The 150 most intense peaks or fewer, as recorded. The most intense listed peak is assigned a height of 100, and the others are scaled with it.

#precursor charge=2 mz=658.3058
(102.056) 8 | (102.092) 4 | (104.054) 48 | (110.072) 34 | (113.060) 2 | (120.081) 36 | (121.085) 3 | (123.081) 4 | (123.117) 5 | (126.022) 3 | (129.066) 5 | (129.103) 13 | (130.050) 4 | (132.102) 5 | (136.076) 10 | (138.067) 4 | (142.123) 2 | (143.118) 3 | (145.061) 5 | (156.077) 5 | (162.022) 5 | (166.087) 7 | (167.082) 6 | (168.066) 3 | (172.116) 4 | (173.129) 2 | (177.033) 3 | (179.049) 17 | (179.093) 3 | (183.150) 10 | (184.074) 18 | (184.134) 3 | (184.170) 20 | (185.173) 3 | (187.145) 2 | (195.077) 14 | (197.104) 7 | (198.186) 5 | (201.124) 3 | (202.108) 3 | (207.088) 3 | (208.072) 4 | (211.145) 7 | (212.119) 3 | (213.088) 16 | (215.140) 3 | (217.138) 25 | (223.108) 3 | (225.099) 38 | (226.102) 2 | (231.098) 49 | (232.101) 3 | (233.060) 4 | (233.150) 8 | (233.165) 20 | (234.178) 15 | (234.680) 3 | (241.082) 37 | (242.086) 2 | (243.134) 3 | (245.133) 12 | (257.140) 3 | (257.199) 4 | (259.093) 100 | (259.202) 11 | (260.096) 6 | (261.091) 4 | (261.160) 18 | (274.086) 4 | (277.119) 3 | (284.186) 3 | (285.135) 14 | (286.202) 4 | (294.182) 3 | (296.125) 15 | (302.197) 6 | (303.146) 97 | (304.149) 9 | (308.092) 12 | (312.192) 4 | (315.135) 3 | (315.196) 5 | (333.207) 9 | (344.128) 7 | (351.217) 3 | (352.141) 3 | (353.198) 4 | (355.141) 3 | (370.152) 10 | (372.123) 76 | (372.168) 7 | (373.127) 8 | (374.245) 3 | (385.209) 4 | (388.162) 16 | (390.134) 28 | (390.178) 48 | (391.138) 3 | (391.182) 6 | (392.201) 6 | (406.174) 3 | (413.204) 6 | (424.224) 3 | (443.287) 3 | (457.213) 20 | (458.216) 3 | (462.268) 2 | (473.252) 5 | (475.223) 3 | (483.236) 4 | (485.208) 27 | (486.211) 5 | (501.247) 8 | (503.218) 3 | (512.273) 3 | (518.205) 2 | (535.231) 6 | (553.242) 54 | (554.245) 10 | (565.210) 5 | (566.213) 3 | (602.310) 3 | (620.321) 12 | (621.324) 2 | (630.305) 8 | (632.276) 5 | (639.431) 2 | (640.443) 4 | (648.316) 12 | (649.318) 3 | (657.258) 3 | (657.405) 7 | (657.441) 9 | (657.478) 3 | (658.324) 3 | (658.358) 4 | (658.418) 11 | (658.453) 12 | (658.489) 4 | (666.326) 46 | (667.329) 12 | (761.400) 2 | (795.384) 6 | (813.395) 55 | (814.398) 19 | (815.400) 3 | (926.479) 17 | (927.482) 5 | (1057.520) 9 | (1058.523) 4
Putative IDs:
#1 EEMLFIYSHF, secure
Modified residues: none
Elemental formula: C63H86N12O17S
Theoretical neutral mass: 1314.5955 Da
Matched intensity: 68%
From protein: Acyl-CoA-binding protein (Dbi, P31786)
Neutral mass: 1314.597 Da
Fragment annotation:
* 102.06 = a1
* 104.05 = immonium M
* 110.07 = immonium H
* 120.08 = immonium F
* 121.09 = immonium F isotope
* 136.08 = immonium Y
* 166.09 = y1
* 197.10 = internal SH-CO
* 207.09 = internal SH-H2O
* 217.14 = internal ML-CO
* 225.10 = internal SH
* 226.10 = internal SH isotope
* 231.10 = a2
* 232.10 = a2 isotope
* 233.17 = internal LF-CO
* 241.08 = b2-H2O
* 242.09 = b2-H2O isotope
* 245.13 = internal ML
* 259.09 = b2
* 260.10 = b2 isotope
* 261.09 = internal EM
* 261.16 = internal LF
* 285.14 = y2-H2O
* 303.15 = y2
* 304.15 = y2 isotope
* 370.15 = internal YSH-H2O
* 372.12 = b3-H2O
* 372.17 = y3-H2O
* 373.13 = b3-H2O isotope
* 374.25 = internal LFI
* 388.16 = internal YSH
* 390.13 = b3
* 390.18 = y3
* 391.14 = b3 isotope
* 391.18 = y3 isotope
* 392.20 = internal MLF
* 424.22 = internal FIY
* 475.22 = a4
* 485.21 = b4-H2O
* 486.21 = b4-H2O isotope
* 501.25 = internal IYSH
* 503.22 = b4
* 535.23 = y4-H2O
* 553.24 = y4
* 554.25 = y4 isotope
* 632.28 = b5-H2O
* 648.32 = y5-H2O
* 649.32 = y5-H2O isotope
* 666.33 = y5
* 667.33 = y5 isotope
* 795.38 = y6-H2O
* 813.40 = y6
* 814.40 = y6 isotope
* 815.40 = y6 2nd isotope
* 926.48 = y7
* 927.48 = y7 isotope
* 1057.52 = y8
* 1058.52 = y8 isotope

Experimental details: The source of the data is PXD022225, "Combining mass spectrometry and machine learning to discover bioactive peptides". Source species: Mus musculus. The peptides were not produced by a protease digestion step. Fragmented by HCD.